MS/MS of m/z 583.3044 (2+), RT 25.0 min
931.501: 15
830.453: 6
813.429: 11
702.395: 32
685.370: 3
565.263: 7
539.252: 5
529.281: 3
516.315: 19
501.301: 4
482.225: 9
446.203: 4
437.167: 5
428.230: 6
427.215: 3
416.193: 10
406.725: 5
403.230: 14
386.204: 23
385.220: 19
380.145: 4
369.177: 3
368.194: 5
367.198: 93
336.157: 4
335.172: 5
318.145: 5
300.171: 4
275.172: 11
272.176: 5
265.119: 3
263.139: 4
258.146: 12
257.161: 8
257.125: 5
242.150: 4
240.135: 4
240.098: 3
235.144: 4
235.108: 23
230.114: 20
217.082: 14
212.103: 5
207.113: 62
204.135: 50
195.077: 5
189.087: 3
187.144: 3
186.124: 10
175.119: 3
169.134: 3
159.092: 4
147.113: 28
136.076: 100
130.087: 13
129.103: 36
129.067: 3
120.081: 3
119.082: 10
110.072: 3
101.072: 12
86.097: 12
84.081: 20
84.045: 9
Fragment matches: 84.045 = imm. Q-NH3, 84.081 = imm. K-NH3, 86.097 = imm. L/I, 101.072 = imm. Q, 129.103 = y1-H2O, 130.087 = y1-NH3, 136.076 = imm. Y, 147.113 = y1, 159.092 = imm. W, 207.113 = a2, 212.103 = int TQ-H2O, 230.114 = int TQ, 235.108 = b2, 242.150 = int IQ, 257.125 = int QQ, 257.161 = y2-H2O, 258.146 = y2-NH3, 265.119 = int YT, 272.176 = int WI-CO, 275.172 = y2, 300.171 = int WI, 318.145 = b3-H2O, 336.157 = b3, 385.220 = y3-H2O, 386.204 = y3-NH3, 403.230 = y3, 416.193 = int TQW, 428.230 = int QWI, 446.203 = b4-H2O, 516.315 = y4, 529.281 = int TQWI, 685.370 = y5-NH3, 702.395 = y5, 813.429 = y6-NH3, 830.453 = y6, 931.501 = y7
Proposed sequence: AYTQWIQQK, probability 0.99
Modifications: none
Intensity explained: 68%
Cleavages seen: 7 of 8
Neutral mass: 1164.594 Da

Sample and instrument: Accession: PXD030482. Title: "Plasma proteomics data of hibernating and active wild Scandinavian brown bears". Origin (species): Ursus arctos arctos. Enzyme used for proteolysis: trypsin. Spectra were acquired by HCD fragmentation; the instrument was Q Exactive HF.